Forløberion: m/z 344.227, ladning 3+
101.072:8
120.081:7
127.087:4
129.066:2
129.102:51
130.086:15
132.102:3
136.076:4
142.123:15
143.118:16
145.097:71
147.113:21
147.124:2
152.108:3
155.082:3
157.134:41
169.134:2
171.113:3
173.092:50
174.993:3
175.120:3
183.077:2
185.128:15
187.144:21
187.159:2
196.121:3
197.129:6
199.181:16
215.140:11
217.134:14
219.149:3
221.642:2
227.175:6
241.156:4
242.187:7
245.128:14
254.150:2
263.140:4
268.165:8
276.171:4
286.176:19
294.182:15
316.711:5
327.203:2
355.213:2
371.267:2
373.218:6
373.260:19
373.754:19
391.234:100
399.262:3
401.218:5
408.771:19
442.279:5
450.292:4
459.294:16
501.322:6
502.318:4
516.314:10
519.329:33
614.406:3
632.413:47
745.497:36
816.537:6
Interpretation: ITAIIKPFK (prob. 99%)
Modified residues: none
Elemental formula: C51H87N11O11
Share of listed intensity explained: 81%
Backbone bonds with an ion: 8 of 8
Precursor neutral mass: 1029.659 Da
Residues whose order the peaks leave open: none
Fragment annotation:
ion	m/z
Imm-F	120.081
y1-H2O	129.102
y1-NH3	130.086
int(TA-CO)	145.097
y1	147.113
int(TA-H2O)	155.082
int(AI-CO)	157.134
int(TA)	173.092
int(AI)	185.128
a2	187.144
y3++	196.121
b2-H2O	197.129
int(II-CO)	199.181
b2	215.140
int(PF-CO)	217.134
int(II)	227.175
int(IK)	242.187
int(PF)	245.128
b3-H2O	268.165
y2-H2O	276.171
b3	286.176
y2	294.182
y5++	316.711
a4	371.267
y3	391.234
b4	399.262
y7++	408.771
y8-H2O++	450.292
y8++	459.294
y4-H2O	501.322
y4	519.329
y5	632.413
y6	745.497
y7	816.537

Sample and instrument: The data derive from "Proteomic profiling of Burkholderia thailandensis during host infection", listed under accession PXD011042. The study's record names Homo sapiens and Burkholderia thailandensis. Click reaction with biotin-alkyne and streptavidin enrichment; short SDS-PAGE lane cut into 10 bands, in-gel trypsin digestion; nanoLC C18 coupled to Q Exactive, data-dependent top-15, label-free spectral counting. The sample: extract: total lysate (input); fraction: gel band 10. The proteins had been digested by trypsin. Acquisition instrument: Q Exactive.